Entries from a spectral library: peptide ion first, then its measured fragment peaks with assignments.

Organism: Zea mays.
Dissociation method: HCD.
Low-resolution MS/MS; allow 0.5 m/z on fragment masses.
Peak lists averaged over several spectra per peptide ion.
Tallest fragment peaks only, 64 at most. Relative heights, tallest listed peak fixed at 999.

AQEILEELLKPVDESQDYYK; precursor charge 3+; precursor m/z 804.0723
129.7 433
136.0 128
147.2 91 y1
166.1 145
169.2 69
183.1 324 b2-NH3
197.2 73
200.2 509 b2
201.2 72
215.2 132
241.2 63
242.2 84
243.2 236
258.1 64
259.1 104
310.2 125 y2
311.2 63
312.2 123 b3-NH3
329.2 367 b3
354.2 109
356.3 86
372.3 266
373.2 68
442.3 112 b4
467.3 112
473.3 109 y3
485.3 222
486.3 67
531.3 79
570.4 67
588.4 92 y4
596.4 78
598.5 126
614.4 109
622.5 112 y10^2+
686.6 139 y11^2+
727.5 118
748.5 65
771.4 125
799.5 65 y13^2+
840.6 77
863.8 82 y14^2+
864.6 88
928.7 173 y15^2+
932.5 152 y7
933.5 63 y7 isotope
934.5 75
964.5 112
985.3 268 y16^2+
986.2 97
1041.8 202 y17^2+
1047.5 171 y8
1077.7 99
1097.4 114
1106.4 356 y18^2+
1107.2 126
1146.5 69 y9
1225.6 70 y10-H2O
1243.6 999 y10
1244.6 541 y10 isotope
1245.6 156
1371.7 192 y11
1372.7 102 y11 isotope
1484.8 94 y12
ID confidence: 99%

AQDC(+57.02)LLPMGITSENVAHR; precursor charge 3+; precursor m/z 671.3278
129.1 342
133.1 139
153.2 109
201.2 434
315.1 228 b3
389.2 599
390.2 91
399.2 153
482.3 115 y4
484.3 153
500.2 202
596.4 285 y5
663.7 140
666.4 80
725.4 184 y6
807.5 74
812.5 437 y7
913.6 836 y8
914.5 528 y8 isotope
1083.6 445 y10
1084.6 191 y10 isotope
1214.7 147 y11
1311.7 999 y12
1312.7 563 y12 isotope
1313.7 317
ID confidence: 99%

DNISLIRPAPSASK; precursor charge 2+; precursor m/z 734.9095
129.4 509
130.2 180
135.9 163
143.1 106
147.1 317 y1
171.2 115
185.2 170
195.1 102
204.3 113
212.2 110 b2-H2O
213.1 118 b2-NH3
216.3 168
230.1 999 b2
234.1 370 y2
270.1 113
284.3 185
305.3 121 y3
343.2 214 b3
412.3 217 b4-H2O
413.2 120
430.2 149 b4
464.6 116
489.3 225 y5
491.4 102
497.4 143
525.2 178 b5-H2O
529.1 115
564.0 330 y11^2+
611.2 133
620.6 145 y12^2+
621.4 128
638.3 135
657.4 265 y7
677.6 291 y13^2+
682.9 161
687.4 180
702.7 101
717.6 146
725.7 179
726.6 393
812.5 265 b7
813.6 433 y8
814.6 118 y8 isotope
863.9 119
894.4 110
926.6 461 y9
927.7 131 y9 isotope
952.6 136 a9
980.6 261 b9
981.6 228
1039.7 222 y10
1040.7 145 y10 isotope
1108.8 106
1109.8 131
1114.5 113
1126.7 809 y11
1127.7 410 y11 isotope
1136.7 107 a11
1164.8 104 b11
1207.7 246
1208.7 104
1235.7 258 b12
1236.8 154 b12 isotope
1322.8 133 b13
ID confidence: 99%